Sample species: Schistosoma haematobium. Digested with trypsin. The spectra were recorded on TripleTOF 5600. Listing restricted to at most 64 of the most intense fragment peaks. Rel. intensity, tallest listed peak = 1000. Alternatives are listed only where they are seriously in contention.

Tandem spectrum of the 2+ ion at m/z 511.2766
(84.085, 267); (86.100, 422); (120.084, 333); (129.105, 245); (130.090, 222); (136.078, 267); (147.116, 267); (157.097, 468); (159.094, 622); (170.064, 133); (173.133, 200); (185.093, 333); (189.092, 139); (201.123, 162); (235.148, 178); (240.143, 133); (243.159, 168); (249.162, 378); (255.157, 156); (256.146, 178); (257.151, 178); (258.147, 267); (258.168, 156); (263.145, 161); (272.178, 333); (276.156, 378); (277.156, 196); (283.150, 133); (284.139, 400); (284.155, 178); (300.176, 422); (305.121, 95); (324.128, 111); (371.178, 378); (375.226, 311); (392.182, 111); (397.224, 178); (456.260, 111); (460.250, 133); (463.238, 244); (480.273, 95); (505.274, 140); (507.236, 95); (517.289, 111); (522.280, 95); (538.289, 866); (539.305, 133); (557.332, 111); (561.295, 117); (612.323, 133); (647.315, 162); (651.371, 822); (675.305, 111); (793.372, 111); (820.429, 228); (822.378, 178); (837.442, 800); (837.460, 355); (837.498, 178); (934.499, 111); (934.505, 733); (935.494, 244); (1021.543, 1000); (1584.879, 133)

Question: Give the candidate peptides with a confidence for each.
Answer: SPWLYVEK
Confidence: 90%

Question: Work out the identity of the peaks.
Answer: 147.116 [y1], 276.156 [y2], 375.226 [y3], 538.289 [y4], 651.371 [y5], 837.442 [y6], 934.505 [y7], 185.093 [b2], 371.178 [b3], 647.315 [b5], 258.147 [y2-H2O], 820.429 [y6-NH3], 157.097 [a2], 1021.543 [precursor], 249.162 [LY-CO internal], 256.146 [PW-CO internal], 277.156 [LY internal], 284.139 [PW internal], 392.182 [YVE internal], 397.224 [PWL internal], 463.238 [WLY internal], 136.078 [immonium Y], 159.094 [immonium W]

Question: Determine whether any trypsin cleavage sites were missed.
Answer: No missed cleavages.

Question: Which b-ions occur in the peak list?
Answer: b2, b3 and b5.

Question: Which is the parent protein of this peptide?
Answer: Carboxypeptidase (MS3_00008280, A0A095APX3), residues 440 to 447.